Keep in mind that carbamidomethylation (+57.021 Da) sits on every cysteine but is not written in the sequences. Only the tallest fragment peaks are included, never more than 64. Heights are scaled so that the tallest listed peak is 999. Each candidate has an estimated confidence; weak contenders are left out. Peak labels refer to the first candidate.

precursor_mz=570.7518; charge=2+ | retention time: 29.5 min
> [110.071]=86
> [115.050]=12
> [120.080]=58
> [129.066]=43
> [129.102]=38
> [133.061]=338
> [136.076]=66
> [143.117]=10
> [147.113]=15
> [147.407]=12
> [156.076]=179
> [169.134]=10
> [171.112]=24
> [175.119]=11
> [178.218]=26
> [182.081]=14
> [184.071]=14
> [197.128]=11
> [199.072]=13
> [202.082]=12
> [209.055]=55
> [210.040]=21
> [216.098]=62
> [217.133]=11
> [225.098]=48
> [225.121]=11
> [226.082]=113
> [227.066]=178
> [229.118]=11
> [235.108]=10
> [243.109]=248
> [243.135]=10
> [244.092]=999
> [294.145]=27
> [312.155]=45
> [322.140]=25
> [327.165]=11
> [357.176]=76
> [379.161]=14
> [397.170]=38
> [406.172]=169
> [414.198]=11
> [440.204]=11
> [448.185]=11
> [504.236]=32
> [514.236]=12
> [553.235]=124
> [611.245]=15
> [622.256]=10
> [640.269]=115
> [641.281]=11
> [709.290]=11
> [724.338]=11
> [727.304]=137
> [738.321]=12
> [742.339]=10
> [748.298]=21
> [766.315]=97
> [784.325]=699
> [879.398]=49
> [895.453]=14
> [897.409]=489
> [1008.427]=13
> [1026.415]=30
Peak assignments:
156.08 → y1
243.11 → y2
406.17 → y3
553.24 → y4
640.27 → y5
727.30 → y6
784.33 → y7
897.41 → y8
244.09 → b2
357.18 → b3
414.20 → b4
225.10 → y2-H2O
622.26 → y5-H2O
709.29 → y6-H2O
766.32 → y7-H2O
879.40 → y8-H2O
440.20 → y8-H2O²⁺
504.24 → y9-H2O²⁺
226.08 → b2-H2O
227.07 → b2-NH3
397.17 → b4-NH3
216.10 → a2
143.12 → internal LG-CO
171.11 → internal LG
235.11 → internal SF
322.14 → internal SSF
379.16 → internal GSSF
110.07 → immonium H
120.08 → immonium F
136.08 → immonium Y
641.28 → y5 iso1
Proposed peptide: DQLGSSFYSH (99%)
PTMs: none; Monoisotopic mass: 1139.4884 Da; Mass error: +0.6 ppm; Cleavages seen: 8 of 9; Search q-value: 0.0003; Peptide ends: one end was not made by the enzyme; Residues the ladder does not order: D1-Q2

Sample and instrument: Conditions of this sample: run type: standard; material: synthetic tryptic peptide pool. Mass spectrometer Orbitrap Fusion ETD, fragmentation HCD. These are synthetic peptides, not a digest.